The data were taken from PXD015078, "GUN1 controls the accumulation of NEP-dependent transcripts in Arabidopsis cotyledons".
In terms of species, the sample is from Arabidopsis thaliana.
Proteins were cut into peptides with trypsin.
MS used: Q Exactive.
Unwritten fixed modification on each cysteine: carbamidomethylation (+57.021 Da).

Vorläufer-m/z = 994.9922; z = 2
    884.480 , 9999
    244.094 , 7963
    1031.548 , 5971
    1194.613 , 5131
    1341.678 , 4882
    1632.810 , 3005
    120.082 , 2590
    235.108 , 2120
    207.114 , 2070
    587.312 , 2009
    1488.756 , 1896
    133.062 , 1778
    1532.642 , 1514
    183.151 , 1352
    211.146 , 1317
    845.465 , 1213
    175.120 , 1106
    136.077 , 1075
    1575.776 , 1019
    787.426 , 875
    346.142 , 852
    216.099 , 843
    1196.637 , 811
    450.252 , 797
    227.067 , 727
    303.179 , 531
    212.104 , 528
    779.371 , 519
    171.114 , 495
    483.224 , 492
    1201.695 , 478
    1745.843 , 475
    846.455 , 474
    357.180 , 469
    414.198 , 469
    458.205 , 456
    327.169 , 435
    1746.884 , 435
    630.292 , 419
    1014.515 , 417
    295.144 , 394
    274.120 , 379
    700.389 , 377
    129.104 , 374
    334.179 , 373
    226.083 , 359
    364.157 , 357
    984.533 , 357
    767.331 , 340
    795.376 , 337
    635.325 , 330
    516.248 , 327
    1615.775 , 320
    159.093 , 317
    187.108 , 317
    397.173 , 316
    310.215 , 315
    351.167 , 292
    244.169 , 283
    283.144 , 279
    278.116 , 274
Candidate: DQIGSFFYFPSLHFQR (confident)
Elemental formula: C96H129N23O24 | Theoretical neutral mass: 1987.9581 Da | Error: +5.9 ppm | Explained intensity: 77% | Bonds covered: 14 of 15 | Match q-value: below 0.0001
Assigned peaks: 120.082 Imm-F; 136.077 Imm-Y; 171.114 internal-IG; 175.120 y1; 207.114 internal-SF-CO; 216.099 a2; 226.083 b2-H2O; 227.067 b2-NH3; 235.108 internal-SF; 244.094 b2; 295.144 internal-FF; 303.179 y2; 357.180 b3; 397.173 b4-NH3; 414.198 b4; 450.252 y3; 483.224 b5-H2O; 587.312 y4; 630.292 b6-H2O; 700.389 y5; 787.426 y6; 795.376 b7; 884.480 y7; 1014.515 y8-NH3; 1031.548 y8; 1194.613 y9; 1341.678 y10; 1488.756 y11; 1575.776 y12; 1615.775 y13-NH3; 1632.810 y13